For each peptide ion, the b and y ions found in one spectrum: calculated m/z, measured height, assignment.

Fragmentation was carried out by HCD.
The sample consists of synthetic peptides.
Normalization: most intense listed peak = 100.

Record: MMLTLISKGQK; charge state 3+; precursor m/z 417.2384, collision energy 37
147.113 ... 35 [y1]
263.088 ... 14 [b2]
274.164 ... 2 [y5 2+]
275.171 ... 7 [y2]
330.706 ... 3 [y6 2+]
332.193 ... 71 [y3]
376.172 ... 2 [b3]
387.248 ... 7 [y7 2+]
460.288 ... 31 [y4]
547.320 ... 100 [y5]
660.404 ... 75 [y6]
773.488 ... 35 [y7]
874.536 ... 31 [y8]

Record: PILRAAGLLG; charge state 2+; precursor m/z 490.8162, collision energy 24
189.123 ... 76 [y2]
211.144 ... 17 [b2]
276.187 ... 1 [b5 2+]
302.207 ... 2 [y3]
311.705 ... 4 [b6 2+]
324.228 ... 2 [b3]
340.216 ... 11 [b7 2+]
359.229 ... 3 [y4]
396.758 ... 97 [b8 2+]
430.266 ... 1 [y5]
442.290 ... 1 [y9 2+]
453.300 ... 85 [b9 2+]
480.329 ... 4 [b4]
501.303 ... 1 [y6]
551.366 ... 2 [b5]
622.404 ... 6 [b6]
657.404 ... 2 [y7]
679.425 ... 11 [b7]
770.488 ... 18 [y8]
792.509 ... 100 [b8]
883.572 ... 4 [y9]
905.593 ... 1 [b9]

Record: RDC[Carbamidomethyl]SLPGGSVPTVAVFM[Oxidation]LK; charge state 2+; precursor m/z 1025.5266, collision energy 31
147.113 ... 24 [y1]
260.197 ... 15 [y2]
407.232 ... 14 [y3]
515.243 ... 9 [b10 2+]
554.301 ... 26 [y4]
632.282 ... 43 [b5]
653.369 ... 18 [y5]
663.827 ... 14 [b13 2+]
699.346 ... 59 [b14 2+]
724.406 ... 14 [y6]
748.880 ... 32 [b15 2+]
822.414 ... 10 [b16 2+]
1021.575 ... 22 [y9]
1029.478 ... 100 [b10]
1227.579 ... 16 [b12]
1326.647 ... 21 [b13]
1397.684 ... 39 [b14]
1496.753 ... 42 [b15]
1643.821 ... 17 [b16]
1790.856 ... 9 [b17]

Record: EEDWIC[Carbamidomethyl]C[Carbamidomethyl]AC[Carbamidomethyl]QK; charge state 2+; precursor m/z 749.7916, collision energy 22
147.113 ... 7 [y1]
259.092 ... 8 [b2]
275.171 ... 5 [y2]
374.119 ... 11 [b3]
413.654 ... 1 [y6 2+]
435.202 ... 14 [y3]
470.196 ... 3 [y7 2+]
506.239 ... 10 [y4]
560.199 ... 15 [b4]
563.236 ... 7 [y8 2+]
620.749 ... 7 [y9 2+]
666.270 ... 24 [y5]
673.283 ... 14 [b5]
685.270 ... 1 [y10 2+]
826.300 ... 100 [y6]
833.313 ... 3 [b6]
939.385 ... 43 [y7]
993.344 ... 1 [b7]
1064.381 ... 3 [b8]
1125.464 ... 9 [y8]
1224.412 ... 1 [b9]
1240.491 ... 11 [y9]
1352.470 ... 2 [b10]

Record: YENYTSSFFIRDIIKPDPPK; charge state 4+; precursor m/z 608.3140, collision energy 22
147.113 ... 2 [y1]
171.113 ... 1 [y3 2+]
244.166 ... 2 [y2]
277.153 ... 2 [y5 2+]
293.113 ... 39 [b2]
341.218 ... 100 [y3]
407.156 ... 8 [b3]
454.284 ... 1 [y8 2+]
553.298 ... 3 [y5]
570.219 ... 5 [b4]
587.330 ... 5 [y15 3+]
621.012 ... 13 [y16 3+]
671.267 ... 2 [b5]
675.367 ... 10 [y17 3+]
697.346 ... 69 [b17 3+]
713.381 ... 50 [y18 3+]
719.924 ... 1 [y12 2+]
729.697 ... 1 [b18 3+]
756.395 ... 7 [y19 3+]
793.459 ... 1 [y13 2+]
836.975 ... 1 [y14 2+]
880.491 ... 3 [y15 2+]
931.015 ... 5 [y16 2+]

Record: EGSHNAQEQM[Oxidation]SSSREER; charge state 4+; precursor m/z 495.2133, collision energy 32
175.119 ... 13 [y1]
304.162 ... 26 [y2]
333.150 ... 3 [y8 3+]
338.672 ... 8 [y5 2+]
375.837 ... 3 [y9 3+]
382.188 ... 19 [y6 2+]
425.704 ... 89 [y7 2+]
433.204 ... 3 [y3]
499.222 ... 100 [y8 2+]
523.230 ... 18 [y13 3+]
525.205 ... 3 [b5]
563.251 ... 68 [y9 2+]
616.935 ... 7 [y16 3+]
627.773 ... 65 [y10 2+]
691.802 ... 8 [y11 2+]
724.301 ... 10 [b7]
727.320 ... 5 [y12 2+]
784.342 ... 3 [y13 2+]
853.344 ... 3 [b8]

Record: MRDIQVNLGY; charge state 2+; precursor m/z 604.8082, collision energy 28
182.081 ... 85 [y1]
239.103 ... 94 [y2]
288.149 ... 3 [b2]
322.663 ... 15 [b5 2+]
352.187 ... 27 [y3]
372.197 ... 17 [b6 2+]
403.176 ... 6 [b3]
429.219 ... 52 [b7 2+]
466.230 ... 9 [y4]
485.761 ... 47 [b8 2+]
514.271 ... 10 [b9 2+]
516.260 ... 14 [b4]
565.298 ... 3 [y5]
644.318 ... 54 [b5]
693.357 ... 1 [y6]
743.387 ... 52 [b6]
857.430 ... 100 [b7]
970.514 ... 52 [b8]
1027.535 ... 35 [b9]
1077.569 ... 1 [y9]

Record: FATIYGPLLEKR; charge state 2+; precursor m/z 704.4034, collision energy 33
175.119 ... 16 [y1]
219.113 ... 31 [b2]
303.214 ... 18 [y2]
320.160 ... 44 [b3]
378.242 ... 5 [y6 2+]
406.753 ... 8 [y7 2+]
432.257 ... 4 [y3]
433.245 ... 5 [b4]
488.285 ... 18 [y8 2+]
544.827 ... 6 [y9 2+]
545.341 ... 9 [y4]
595.351 ... 7 [y10 2+]
630.869 ... 3 [y11 2+]
658.425 ... 2 [y5]
755.477 ... 34 [y6]
812.499 ... 85 [y7]
975.562 ... 100 [y8]
976.550 ... 54 [b9]
1088.646 ... 16 [y9]
1189.694 ... 13 [y10]
1260.731 ... 2 [y11]

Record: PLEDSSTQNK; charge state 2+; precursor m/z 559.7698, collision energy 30
147.113 ... 100 [y1]
211.144 ... 49 [b2]
455.214 ... 20 [b4]
542.246 ... 54 [b5]
664.326 ... 19 [y6]
779.353 ... 16 [y7]
908.396 ... 71 [y8]
1021.480 ... 56 [y9]

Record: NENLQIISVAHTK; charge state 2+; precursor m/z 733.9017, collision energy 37
147.113 ... 9 [y1]
244.093 ... 100 [b2]
248.160 ... 17 [y2]
358.136 ... 64 [b3]
385.219 ... 57 [y3]
456.257 ... 45 [y4]
471.220 ... 24 [b4]
555.325 ... 15 [y5]
642.357 ... 41 [y6]
755.441 ... 48 [y7]
868.525 ... 35 [y8]
996.584 ... 22 [y9]
1109.668 ... 9 [y10]
1223.711 ... 4 [y11]